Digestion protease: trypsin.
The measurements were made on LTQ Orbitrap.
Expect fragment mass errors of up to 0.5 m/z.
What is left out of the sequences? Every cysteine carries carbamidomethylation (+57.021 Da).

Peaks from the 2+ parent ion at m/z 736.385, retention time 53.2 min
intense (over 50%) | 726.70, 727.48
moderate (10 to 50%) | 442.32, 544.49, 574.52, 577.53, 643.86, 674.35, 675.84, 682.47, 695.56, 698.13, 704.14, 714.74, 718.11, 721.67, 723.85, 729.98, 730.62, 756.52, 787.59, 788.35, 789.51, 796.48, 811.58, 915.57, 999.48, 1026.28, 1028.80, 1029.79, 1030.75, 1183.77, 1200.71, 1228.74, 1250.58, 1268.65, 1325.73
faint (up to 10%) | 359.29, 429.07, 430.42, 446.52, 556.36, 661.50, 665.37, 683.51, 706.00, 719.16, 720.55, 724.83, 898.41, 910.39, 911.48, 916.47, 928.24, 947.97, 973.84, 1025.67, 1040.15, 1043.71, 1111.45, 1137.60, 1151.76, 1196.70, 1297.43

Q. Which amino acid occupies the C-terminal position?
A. K (lysine).

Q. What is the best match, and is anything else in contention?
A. DGVAVDDLIQGLEK, very high, 99%

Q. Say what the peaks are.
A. [(446.52, "y4"), (574.52, "y5 +Q"), (915.57, "y8 +DLI"), (1200.71, "y11 +AVD"), (442.32, "b5"), (898.41, "b9"), (1196.70, "b12 +QGL"), (1325.73, "b13 +E"), (1111.45, "y10-H2O"), (1183.77, "y11-NH3"), (556.36, "y5-H2O or y10-H2O++"), (727.48, "precursor-H2O++"), (916.47, "y8 iso1")]

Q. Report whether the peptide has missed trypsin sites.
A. Zero missed sites.

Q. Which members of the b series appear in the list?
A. b5, b9, b12 and b13.

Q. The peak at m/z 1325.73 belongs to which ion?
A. m/z 1325.73 corresponds to b13, i.e. the first 13 residues (DGVAVDDLIQGLE), charge 1+.